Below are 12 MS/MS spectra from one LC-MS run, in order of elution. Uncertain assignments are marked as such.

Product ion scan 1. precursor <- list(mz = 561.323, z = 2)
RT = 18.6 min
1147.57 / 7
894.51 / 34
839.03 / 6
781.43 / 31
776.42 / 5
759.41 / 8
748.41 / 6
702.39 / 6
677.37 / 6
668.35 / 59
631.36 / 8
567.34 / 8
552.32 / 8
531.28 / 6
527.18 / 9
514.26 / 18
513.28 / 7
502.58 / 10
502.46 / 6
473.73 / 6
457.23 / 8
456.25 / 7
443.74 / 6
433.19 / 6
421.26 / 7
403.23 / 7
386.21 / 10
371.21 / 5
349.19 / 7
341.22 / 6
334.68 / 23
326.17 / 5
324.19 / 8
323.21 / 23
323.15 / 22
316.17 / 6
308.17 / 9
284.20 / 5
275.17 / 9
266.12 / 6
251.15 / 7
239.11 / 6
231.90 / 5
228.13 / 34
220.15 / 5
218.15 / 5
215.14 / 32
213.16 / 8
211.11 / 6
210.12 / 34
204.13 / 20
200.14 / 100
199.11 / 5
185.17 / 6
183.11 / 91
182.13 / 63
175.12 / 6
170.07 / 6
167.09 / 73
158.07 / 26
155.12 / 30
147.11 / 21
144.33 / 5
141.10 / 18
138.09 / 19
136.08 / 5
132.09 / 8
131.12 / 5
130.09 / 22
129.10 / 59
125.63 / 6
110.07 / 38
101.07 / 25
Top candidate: none found

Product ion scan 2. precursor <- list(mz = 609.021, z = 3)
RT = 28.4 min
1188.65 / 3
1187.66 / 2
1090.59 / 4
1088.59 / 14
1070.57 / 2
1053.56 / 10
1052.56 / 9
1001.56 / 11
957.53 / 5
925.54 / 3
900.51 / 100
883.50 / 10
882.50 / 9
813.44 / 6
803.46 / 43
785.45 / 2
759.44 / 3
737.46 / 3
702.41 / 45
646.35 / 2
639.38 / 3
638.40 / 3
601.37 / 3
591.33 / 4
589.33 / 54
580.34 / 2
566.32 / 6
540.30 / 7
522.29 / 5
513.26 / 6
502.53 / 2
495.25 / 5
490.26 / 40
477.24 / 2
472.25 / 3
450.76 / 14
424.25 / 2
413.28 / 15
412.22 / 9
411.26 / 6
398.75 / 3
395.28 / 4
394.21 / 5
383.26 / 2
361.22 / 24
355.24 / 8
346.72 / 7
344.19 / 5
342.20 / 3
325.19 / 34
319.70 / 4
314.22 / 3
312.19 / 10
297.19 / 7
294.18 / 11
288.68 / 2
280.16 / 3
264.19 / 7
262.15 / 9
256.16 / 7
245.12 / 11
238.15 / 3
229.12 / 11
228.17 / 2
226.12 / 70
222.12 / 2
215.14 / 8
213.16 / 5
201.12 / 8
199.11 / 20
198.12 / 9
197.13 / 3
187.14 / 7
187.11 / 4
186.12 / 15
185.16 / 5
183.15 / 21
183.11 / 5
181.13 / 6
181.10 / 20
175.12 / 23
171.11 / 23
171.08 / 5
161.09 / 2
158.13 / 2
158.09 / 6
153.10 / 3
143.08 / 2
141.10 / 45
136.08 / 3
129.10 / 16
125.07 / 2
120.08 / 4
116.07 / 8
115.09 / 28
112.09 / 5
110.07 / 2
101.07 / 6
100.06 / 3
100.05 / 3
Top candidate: (carb)-VIVATPKVKEQDLVSR
Conf.: 30%
Identified fragments:
m/z 101.07: imm Q
m/z 112.09: imm R-17
m/z 115.09: a1
m/z 143.08: b1
m/z 158.09: y1-17
m/z 175.12: y1
m/z 228.17: a2
m/z 238.15: b2-18
m/z 245.12: y2-17
m/z 256.16: b2
m/z 262.15: y2
m/z 344.19: y3-17
m/z 355.24: b3
m/z 361.22: y3
m/z 589.33: y5
m/z 785.45: y14^2

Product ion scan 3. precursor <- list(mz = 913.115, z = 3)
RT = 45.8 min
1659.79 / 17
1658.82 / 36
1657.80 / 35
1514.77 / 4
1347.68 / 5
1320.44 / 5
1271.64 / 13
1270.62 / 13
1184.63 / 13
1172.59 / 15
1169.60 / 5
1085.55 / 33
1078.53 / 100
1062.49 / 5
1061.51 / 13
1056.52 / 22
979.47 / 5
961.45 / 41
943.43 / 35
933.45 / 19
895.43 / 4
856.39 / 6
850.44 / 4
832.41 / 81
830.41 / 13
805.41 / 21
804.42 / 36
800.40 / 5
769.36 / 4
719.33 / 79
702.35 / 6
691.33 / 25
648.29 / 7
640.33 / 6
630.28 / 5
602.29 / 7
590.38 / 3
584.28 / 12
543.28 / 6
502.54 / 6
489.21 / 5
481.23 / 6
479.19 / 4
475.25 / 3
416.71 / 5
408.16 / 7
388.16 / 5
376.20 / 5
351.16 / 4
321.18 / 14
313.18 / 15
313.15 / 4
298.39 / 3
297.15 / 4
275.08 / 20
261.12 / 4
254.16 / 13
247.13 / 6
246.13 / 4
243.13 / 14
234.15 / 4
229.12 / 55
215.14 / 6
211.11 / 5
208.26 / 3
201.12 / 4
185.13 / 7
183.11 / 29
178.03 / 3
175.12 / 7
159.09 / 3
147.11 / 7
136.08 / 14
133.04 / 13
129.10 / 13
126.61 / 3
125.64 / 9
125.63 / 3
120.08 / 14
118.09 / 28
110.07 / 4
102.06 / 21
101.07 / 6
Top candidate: YWC(cam)RQGARGGC(cam)ITLISSEGYVSSK selected as M+2
Conf.: 90%
PTMs: carbamidomethylation on C3 and carbamidomethylation on C11 | Theoretical neutral mass: 2734.2956 Da | Matched intensity: 18%
Identified fragments:
m/z 101.07: imm Q
m/z 102.06: imm E
m/z 129.10: y1-18
m/z 133.04: imm C(cam)
m/z 136.08: imm Y
m/z 147.11: y1
m/z 159.09: imm W
m/z 234.15: y2
m/z 321.18: y3
m/z 640.33: y6
m/z 769.36: y7
m/z 856.39: y8
m/z 943.43: y9
m/z 1056.52: y10
m/z 1169.60: y11
m/z 1657.80: y16

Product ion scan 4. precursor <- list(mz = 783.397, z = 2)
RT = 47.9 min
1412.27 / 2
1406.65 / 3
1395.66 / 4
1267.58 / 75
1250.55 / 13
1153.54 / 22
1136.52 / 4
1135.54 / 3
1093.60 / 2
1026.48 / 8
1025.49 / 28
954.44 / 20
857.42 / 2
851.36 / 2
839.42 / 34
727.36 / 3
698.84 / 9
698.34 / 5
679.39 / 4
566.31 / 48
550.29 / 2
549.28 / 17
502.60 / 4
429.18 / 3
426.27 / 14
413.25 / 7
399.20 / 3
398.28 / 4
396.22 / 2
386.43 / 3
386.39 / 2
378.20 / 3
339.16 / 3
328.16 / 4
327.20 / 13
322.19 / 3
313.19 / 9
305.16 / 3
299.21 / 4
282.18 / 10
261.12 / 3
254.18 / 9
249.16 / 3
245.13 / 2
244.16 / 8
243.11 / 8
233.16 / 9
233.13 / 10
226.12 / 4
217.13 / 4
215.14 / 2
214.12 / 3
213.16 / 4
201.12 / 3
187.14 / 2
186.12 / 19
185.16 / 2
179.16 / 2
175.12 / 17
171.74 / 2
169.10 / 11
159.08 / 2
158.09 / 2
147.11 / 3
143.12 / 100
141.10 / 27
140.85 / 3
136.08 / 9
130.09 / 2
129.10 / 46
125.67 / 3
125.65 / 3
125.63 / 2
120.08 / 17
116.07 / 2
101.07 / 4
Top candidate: (cam)-IKNQADC(cam)IPFFR
Conf.: 85%
PTMs: carbamidomethylation on the N-terminus and carbamidomethylation on C7 | Theoretical neutral mass: 1564.7820 Da | Matched intensity: 61%
Identified fragments:
m/z 101.07: imm Q
m/z 120.08: imm F
m/z 143.12: a1
m/z 158.09: y1-17
m/z 175.12: y1
m/z 217.13: int(PF-28)
m/z 243.11: int(NQ)
m/z 245.13: int(PF)
m/z 282.18: b2-17
m/z 299.21: b2
m/z 305.16: y2-17
m/z 322.19: y2
m/z 396.22: b3-17
m/z 413.25: b3
m/z 549.28: b9^2
m/z 566.31: y4
m/z 679.39: y5
m/z 698.34: y11^2
m/z 727.36: b6
m/z 839.42: y6
m/z 954.44: y7
m/z 1025.49: y8
m/z 1135.54: y9-18
m/z 1136.52: y9-17
m/z 1153.54: y9
m/z 1250.55: y10-17
m/z 1267.58: y10
m/z 1395.66: y11

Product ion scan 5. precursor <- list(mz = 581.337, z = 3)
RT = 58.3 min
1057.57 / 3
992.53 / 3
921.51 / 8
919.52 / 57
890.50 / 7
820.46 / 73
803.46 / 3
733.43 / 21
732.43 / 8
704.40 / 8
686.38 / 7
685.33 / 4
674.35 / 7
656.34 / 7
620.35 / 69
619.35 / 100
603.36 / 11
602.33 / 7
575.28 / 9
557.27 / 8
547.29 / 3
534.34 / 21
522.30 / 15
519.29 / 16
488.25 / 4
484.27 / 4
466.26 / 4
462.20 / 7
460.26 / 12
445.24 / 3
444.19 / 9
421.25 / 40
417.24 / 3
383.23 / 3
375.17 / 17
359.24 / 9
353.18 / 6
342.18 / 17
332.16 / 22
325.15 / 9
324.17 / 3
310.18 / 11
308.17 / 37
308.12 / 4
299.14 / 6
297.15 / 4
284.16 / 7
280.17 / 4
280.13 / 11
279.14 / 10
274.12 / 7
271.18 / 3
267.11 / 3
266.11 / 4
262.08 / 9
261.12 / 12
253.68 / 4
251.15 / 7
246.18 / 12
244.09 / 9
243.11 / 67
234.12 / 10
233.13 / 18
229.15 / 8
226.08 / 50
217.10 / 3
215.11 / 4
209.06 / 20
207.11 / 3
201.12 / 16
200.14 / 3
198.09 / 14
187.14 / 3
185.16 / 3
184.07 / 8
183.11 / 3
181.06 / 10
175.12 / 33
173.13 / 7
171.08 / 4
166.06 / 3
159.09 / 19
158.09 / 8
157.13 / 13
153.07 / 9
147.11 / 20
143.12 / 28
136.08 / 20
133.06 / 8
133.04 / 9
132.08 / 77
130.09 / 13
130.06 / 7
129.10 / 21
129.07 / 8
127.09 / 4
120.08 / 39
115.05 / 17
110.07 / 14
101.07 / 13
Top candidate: no reliable match

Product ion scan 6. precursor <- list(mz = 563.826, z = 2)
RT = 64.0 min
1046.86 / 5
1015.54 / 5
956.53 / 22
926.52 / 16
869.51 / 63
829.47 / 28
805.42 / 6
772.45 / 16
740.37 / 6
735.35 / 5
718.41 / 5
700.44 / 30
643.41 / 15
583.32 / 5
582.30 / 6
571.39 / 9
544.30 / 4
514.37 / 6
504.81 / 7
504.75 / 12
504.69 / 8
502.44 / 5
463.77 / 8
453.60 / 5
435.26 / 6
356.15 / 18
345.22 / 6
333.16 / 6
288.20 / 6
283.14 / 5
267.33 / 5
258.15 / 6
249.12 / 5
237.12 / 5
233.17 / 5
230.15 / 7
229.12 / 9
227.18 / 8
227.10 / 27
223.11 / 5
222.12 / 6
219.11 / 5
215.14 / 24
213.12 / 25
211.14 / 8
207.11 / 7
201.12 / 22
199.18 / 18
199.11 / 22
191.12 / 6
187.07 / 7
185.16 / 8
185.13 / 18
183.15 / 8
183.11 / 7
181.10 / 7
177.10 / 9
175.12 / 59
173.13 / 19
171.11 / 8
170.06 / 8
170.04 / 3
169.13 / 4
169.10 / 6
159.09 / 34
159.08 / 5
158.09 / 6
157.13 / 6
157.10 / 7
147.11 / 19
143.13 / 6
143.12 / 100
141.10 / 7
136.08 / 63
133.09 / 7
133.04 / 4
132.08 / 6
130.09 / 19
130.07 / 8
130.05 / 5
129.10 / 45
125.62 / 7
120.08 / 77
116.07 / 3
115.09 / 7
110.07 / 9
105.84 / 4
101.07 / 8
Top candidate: (cam)-LSPEELLLR
Conf.: 60%
Other candidates: LSPE(cam)ELLLR, 10%
Identified fragments, assuming the first:
m/z 143.12: a1
m/z 158.09: y1-17
m/z 171.11: b1
m/z 175.12: y1
m/z 230.15: a2
m/z 258.15: b2
m/z 288.20: y2
m/z 356.15: int(PEE)
m/z 435.26: y7^2
m/z 514.37: y4
m/z 643.41: y5
m/z 772.45: y6
m/z 869.51: y7
m/z 956.53: y8

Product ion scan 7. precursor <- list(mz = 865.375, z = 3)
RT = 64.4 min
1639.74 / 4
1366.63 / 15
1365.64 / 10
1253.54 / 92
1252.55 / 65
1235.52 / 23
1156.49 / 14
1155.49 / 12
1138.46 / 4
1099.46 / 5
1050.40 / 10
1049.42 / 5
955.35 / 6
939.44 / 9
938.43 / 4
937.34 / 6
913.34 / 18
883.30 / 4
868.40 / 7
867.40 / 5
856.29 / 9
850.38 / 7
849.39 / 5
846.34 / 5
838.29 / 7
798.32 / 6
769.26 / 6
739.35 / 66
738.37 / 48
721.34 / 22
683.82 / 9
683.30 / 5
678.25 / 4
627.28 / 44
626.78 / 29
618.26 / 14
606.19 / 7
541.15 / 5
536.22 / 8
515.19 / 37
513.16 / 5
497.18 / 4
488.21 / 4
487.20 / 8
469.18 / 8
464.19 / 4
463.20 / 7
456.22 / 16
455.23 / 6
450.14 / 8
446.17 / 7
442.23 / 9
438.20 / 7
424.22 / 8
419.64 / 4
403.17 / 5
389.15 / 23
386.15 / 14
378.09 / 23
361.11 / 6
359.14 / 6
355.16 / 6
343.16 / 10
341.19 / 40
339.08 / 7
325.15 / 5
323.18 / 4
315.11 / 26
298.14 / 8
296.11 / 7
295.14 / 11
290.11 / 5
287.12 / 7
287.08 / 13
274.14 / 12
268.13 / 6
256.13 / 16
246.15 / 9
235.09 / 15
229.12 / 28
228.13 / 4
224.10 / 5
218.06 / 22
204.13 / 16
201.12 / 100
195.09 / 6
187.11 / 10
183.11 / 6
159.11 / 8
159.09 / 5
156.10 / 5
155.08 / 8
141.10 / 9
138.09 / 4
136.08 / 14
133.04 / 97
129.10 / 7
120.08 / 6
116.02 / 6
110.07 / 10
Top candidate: DLC(cam)GC(cam)YSVSSVLPGC(cam)AEPWN(deam)HGK
Conf.: 95%
PTMs: carbamidomethylation on C3, carbamidomethylation on C5, carbamidomethylation on C15 and deamidation on N20 | Theoretical neutral mass: 2593.1036 Da | Matched intensity: 63%
Identified fragments:
m/z 110.07: imm H
m/z 129.10: y1-18
m/z 133.04: imm C(cam)
m/z 136.08: imm Y
m/z 155.08: int(PG)
m/z 159.09: imm W
m/z 187.11: y2-17
m/z 195.09: int(HG)
m/z 201.12: a2
m/z 204.13: y2
m/z 218.06: int(C(cam)G)
m/z 229.12: b2
m/z 298.14: int(AEP)
m/z 315.11: int(PGC(cam))
m/z 323.18: y3-18
m/z 341.19: y3
m/z 361.11: int(C(cam)AE)
m/z 378.09: int(C(cam)GC(cam))
m/z 386.15: int(PGC(cam)A)
m/z 389.15: b3
m/z 446.17: b4
m/z 456.22: y4
m/z 515.19: int(PGC(cam)AE)
m/z 536.22: int(PWN(deam)H)
m/z 541.15: int(C(cam)GC(cam)Y)
m/z 606.19: b5
m/z 618.26: y11-18^2
m/z 627.28: y11^2
m/z 683.82: y12^2
m/z 739.35: y6
m/z 769.26: b6
m/z 838.29: b7-18
m/z 850.38: y7-18
m/z 856.29: b7
m/z 868.40: y7
m/z 937.34: b8-18
m/z 939.44: y8
m/z 955.35: b8
m/z 1099.46: y9
m/z 1138.46: y10-18
m/z 1156.49: y10
m/z 1235.52: y11-18
m/z 1253.54: y11
m/z 1366.63: y12
m/z 1639.74: y15

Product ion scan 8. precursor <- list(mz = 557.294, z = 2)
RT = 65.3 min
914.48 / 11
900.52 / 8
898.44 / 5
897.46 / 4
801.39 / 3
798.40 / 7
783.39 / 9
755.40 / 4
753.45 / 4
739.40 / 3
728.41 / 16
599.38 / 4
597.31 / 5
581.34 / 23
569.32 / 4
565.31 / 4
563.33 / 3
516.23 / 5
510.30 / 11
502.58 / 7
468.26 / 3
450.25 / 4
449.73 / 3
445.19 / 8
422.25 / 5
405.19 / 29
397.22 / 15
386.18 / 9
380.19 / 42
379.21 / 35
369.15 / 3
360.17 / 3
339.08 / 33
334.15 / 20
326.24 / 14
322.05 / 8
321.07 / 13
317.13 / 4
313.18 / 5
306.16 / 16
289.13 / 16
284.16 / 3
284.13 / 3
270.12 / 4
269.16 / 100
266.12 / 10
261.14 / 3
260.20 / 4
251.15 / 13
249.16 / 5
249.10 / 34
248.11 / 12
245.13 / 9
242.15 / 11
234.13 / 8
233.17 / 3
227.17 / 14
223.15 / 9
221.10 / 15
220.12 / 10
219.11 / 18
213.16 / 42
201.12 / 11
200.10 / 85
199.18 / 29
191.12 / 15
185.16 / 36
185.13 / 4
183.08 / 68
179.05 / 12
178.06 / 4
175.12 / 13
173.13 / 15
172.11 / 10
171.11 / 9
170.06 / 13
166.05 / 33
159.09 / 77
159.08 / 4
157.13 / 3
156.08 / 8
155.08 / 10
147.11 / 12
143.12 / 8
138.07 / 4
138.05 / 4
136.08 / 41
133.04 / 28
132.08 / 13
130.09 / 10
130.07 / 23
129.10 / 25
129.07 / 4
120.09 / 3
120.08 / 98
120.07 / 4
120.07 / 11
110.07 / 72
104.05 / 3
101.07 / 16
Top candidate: AQWFAIQHI
Conf.: 99%
PTMs: none | Theoretical neutral mass: 1112.5767 Da | Matched intensity: 53%
Identified fragments:
m/z 101.07: imm Q
m/z 110.07: imm H
m/z 120.08: imm F
m/z 157.13: int(AI-28)
m/z 159.09: imm W
m/z 172.11: a2
m/z 183.08: b2-17
m/z 185.13: int(AI)
m/z 191.12: int(FA-28)
m/z 200.10: b2
m/z 219.11: int(FA)
m/z 242.15: int(IQ)
m/z 251.15: y2-18
m/z 266.12: int(QH)
m/z 269.16: y2
m/z 306.16: int(WF-28)
m/z 313.18: int(AIQ)
m/z 334.15: int(WF)
m/z 369.15: b3-17
m/z 379.21: y3-18
m/z 380.19: y3-17
m/z 386.18: b3
m/z 397.22: y3
m/z 405.19: int(WFA)
m/z 450.25: int(AIQH)
m/z 510.30: y4
m/z 581.34: y5
m/z 728.41: y6
m/z 897.46: y7-17
m/z 914.48: y7

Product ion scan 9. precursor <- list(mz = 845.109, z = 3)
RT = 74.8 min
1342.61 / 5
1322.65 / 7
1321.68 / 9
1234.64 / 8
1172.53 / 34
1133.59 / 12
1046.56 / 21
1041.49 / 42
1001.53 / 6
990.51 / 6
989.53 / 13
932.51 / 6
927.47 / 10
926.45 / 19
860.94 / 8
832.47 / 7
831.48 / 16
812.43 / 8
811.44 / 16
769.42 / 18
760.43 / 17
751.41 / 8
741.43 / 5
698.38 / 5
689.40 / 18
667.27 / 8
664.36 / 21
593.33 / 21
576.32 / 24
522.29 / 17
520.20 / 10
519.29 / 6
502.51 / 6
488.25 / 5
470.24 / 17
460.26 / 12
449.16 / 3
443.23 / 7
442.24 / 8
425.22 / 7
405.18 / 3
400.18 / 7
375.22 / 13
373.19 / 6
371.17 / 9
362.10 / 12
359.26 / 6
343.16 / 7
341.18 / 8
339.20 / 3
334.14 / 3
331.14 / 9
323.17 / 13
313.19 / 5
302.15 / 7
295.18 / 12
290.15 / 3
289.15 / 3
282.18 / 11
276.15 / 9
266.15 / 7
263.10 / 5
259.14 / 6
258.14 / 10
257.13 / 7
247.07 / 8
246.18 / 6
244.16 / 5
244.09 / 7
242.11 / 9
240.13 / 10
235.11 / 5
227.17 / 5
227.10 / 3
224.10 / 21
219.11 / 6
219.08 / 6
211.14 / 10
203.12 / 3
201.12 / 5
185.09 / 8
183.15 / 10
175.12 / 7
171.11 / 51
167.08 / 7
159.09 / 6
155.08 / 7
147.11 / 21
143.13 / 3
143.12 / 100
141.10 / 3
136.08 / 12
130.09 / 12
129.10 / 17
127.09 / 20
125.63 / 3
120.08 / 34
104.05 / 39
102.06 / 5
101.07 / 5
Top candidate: PSVFPLAPC(cam)SRSTSGGTAALGC(cam)LVK
Conf.: 90%
PTMs: carbamidomethylation on C9 and carbamidomethylation on C22 | Theoretical neutral mass: 2532.2829 Da | Matched intensity: 26%
Identified fragments:
m/z 120.08: imm F
m/z 129.10: y1-18
m/z 130.09: y1-17
m/z 147.11: y1
m/z 167.08: b2-18
m/z 185.09: b2
m/z 246.18: y2
m/z 266.15: b3-18
m/z 282.18: int(PLA)
m/z 313.19: int(AALG)
m/z 331.14: int(LGC(cam))
m/z 359.26: y3
m/z 373.19: int(C(cam)LV)
m/z 519.29: y4
m/z 576.32: y5
m/z 689.40: y6
m/z 760.43: y7
m/z 831.48: y8
m/z 932.51: y9
m/z 989.53: y10
m/z 1046.56: y11
m/z 1133.59: y12
m/z 1234.64: y13
m/z 1321.68: y14

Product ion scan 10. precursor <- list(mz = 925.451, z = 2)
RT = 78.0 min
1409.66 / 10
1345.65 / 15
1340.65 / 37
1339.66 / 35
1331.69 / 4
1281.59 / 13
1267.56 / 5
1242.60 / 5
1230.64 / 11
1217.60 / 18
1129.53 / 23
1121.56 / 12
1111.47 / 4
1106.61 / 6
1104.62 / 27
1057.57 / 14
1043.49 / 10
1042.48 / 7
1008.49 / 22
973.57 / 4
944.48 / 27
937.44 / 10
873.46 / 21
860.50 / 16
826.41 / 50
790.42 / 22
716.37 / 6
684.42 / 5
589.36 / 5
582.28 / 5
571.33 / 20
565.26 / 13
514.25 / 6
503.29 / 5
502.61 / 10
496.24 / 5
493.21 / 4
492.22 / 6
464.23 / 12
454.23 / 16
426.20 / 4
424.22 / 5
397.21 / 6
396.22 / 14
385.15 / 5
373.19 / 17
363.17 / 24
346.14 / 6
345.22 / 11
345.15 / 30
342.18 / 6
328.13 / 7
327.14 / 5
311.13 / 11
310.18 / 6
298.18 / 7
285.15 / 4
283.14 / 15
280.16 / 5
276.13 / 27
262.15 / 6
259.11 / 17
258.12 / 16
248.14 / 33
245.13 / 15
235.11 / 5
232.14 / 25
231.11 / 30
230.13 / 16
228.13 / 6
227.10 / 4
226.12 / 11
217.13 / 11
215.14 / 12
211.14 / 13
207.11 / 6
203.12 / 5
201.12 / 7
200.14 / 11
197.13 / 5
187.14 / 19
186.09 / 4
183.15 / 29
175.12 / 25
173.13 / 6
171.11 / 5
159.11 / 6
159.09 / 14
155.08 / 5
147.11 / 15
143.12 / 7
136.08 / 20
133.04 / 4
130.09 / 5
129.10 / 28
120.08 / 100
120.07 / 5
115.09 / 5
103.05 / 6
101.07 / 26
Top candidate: LGNGVQC(cam)LAM(ox)GW(diox)GLLGR
Conf.: 85%
PTMs: carbamidomethylation on C7, oxidation on M10 and dioxidation on W12 | Theoretical neutral mass: 1848.8975 Da | Matched intensity: 21%
Identified fragments:
m/z 101.07: imm Q
m/z 133.04: imm C(cam)
m/z 143.12: a2
m/z 159.09: imm W
m/z 171.11: b2
m/z 175.12: y1
m/z 232.14: y2
m/z 285.15: b3
m/z 342.18: b4
m/z 345.22: y3
m/z 424.22: b5-17
m/z 496.24: y9-17^2
m/z 716.37: y6-17
m/z 790.42: y7
m/z 873.46: y8-64
m/z 1008.49: y9
m/z 1042.48: b10-18
m/z 1057.57: y10-64
m/z 1121.56: y10
m/z 1217.60: y11-64
m/z 1281.59: y11
m/z 1409.66: y12

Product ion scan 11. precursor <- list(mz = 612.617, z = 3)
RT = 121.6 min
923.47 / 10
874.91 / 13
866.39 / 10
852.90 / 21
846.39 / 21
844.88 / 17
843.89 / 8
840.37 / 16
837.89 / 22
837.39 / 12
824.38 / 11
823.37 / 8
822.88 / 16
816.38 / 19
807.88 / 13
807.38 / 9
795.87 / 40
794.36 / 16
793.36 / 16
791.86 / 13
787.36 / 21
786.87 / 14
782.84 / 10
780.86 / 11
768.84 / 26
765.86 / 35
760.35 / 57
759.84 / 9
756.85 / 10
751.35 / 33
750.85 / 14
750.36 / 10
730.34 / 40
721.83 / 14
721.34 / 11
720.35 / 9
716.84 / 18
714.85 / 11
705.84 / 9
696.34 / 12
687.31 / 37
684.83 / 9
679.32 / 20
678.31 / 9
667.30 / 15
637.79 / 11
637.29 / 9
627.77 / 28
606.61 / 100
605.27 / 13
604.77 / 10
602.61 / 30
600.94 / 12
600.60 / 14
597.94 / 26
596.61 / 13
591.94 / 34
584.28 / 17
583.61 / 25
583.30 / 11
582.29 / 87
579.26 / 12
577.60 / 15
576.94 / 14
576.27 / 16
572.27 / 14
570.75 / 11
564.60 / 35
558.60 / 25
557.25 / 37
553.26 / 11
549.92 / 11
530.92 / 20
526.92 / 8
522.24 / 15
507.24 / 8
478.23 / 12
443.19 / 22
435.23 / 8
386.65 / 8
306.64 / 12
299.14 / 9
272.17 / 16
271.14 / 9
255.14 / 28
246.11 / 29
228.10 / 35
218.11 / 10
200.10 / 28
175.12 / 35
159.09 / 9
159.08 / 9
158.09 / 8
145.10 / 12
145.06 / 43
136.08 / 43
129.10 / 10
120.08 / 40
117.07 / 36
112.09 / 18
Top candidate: no peptide assigned

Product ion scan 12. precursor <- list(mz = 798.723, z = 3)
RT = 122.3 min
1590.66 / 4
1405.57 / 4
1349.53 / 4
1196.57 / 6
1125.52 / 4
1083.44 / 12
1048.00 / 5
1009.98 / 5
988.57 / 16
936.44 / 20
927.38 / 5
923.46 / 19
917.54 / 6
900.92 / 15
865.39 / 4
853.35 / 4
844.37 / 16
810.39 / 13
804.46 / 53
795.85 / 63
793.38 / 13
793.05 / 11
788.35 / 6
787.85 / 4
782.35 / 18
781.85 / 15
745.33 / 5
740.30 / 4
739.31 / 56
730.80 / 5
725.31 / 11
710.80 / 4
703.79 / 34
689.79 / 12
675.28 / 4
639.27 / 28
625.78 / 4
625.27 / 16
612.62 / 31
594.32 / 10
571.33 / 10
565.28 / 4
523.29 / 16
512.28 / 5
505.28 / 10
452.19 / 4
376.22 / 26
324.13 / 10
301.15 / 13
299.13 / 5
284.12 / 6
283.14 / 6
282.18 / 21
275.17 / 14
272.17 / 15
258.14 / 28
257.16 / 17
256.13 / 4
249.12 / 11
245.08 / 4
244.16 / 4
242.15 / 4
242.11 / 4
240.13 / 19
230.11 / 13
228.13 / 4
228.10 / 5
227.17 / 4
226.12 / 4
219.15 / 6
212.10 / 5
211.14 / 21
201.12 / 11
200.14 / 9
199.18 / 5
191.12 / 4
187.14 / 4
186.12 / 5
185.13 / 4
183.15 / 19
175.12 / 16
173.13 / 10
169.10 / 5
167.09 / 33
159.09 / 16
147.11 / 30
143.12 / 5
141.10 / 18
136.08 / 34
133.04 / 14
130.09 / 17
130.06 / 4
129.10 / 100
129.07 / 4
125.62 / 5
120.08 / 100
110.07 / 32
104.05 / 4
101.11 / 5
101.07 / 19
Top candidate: KGDTFSC(cam)MVGH(cam)EALPLAFTQK
Conf.: 65%
Identified fragments:
m/z 101.07: imm Q
m/z 101.11: a1
m/z 104.05: imm M
m/z 110.07: imm H
m/z 120.08: imm F
m/z 129.10: y1-18
m/z 130.09: y1-17
m/z 133.04: imm C(cam)
m/z 147.11: y1
m/z 169.10: b2-17
m/z 183.15: int(LP-28)
m/z 185.13: int(AL)
m/z 186.12: b2
m/z 211.14: int(LP)
m/z 212.10: int(TQ-18)
m/z 230.11: int(TQ)
m/z 249.12: int(TF)
m/z 257.16: y2-18
m/z 258.14: y2-17
m/z 275.17: y2
m/z 282.18: int(ALP)
m/z 283.14: b3-18
m/z 284.12: b3-17
m/z 301.15: b3
m/z 324.13: int(H(cam)E)
m/z 376.22: y3
m/z 452.19: int(GH(cam)EA)
m/z 505.28: y4-18
m/z 523.29: y4
m/z 594.32: y5
m/z 639.27: b11^2
m/z 703.79: b12^2
m/z 730.80: b13-17^2
m/z 739.31: b13^2
m/z 793.05: prec-17^3
m/z 795.85: b14^2
m/z 804.46: y7
m/z 844.37: b15^2
m/z 900.92: b16^2
m/z 917.54: y8
m/z 923.46: y16^2
m/z 927.38: b8
m/z 936.44: b17^2
m/z 988.57: y9
m/z 1009.98: b18^2
m/z 1083.44: b10

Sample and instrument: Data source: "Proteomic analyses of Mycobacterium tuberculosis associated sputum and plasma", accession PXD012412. Species in the dataset: Mycobacterium tuberculosis and Homo sapiens. Digested with trypsin. The spectra come from Q Exactive, and fragmentation was by HCD.